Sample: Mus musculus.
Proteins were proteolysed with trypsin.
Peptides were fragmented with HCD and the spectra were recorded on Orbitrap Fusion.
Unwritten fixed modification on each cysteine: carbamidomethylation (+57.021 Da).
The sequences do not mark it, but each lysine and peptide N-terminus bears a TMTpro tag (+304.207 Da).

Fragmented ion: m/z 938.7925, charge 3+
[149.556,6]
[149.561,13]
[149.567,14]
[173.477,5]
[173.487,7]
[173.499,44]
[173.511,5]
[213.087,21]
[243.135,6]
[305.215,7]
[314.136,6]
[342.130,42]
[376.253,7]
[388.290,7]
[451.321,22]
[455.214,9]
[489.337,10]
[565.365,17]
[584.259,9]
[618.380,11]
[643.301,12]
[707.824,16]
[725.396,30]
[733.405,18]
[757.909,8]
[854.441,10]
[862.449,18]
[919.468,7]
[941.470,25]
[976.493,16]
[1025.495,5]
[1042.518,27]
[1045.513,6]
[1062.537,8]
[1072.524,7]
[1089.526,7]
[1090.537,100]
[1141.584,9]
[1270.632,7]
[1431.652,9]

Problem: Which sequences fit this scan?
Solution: AIEDEGGNPDEIEVTSECNK
Confidence: 99%

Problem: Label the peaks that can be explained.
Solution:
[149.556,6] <?>
[149.561,13] <?>
[149.567,14] <?>
[173.477,5] <?>
[173.487,7] <?>
[173.499,44] <?>
[173.511,5] <?>
[213.087,21] <internal PD>
[243.135,6] <internal IE>
[305.215,7] <whole tag>
[314.136,6] <?>
[342.130,42] <internal PDE>
[376.253,7] <b1>
[388.290,7] <?>
[451.321,22] <y1>
[455.214,9] <internal PDEI>
[489.337,10] <b2>
[565.365,17] <y2>
[584.259,9] <internal PDEIE>
[618.380,11] <b3>
[643.301,12] <?>
[707.824,16] <?>
[725.396,30] <y3>
[733.405,18] <b4>
[757.909,8] <?>
[854.441,10] <y4>
[862.449,18] <b5>
[919.468,7] <b6>
[941.470,25] <y5>
[976.493,16] <b7>
[1025.495,5] <y6-NH3>
[1042.518,27] <y6>
[1045.513,6] <?>
[1062.537,8] <a8>
[1072.524,7] <b8-H2O>
[1089.526,7] <?>
[1090.537,100] <b8>
[1141.584,9] <y7>
[1270.632,7] <y8>
[1431.652,9] <b11>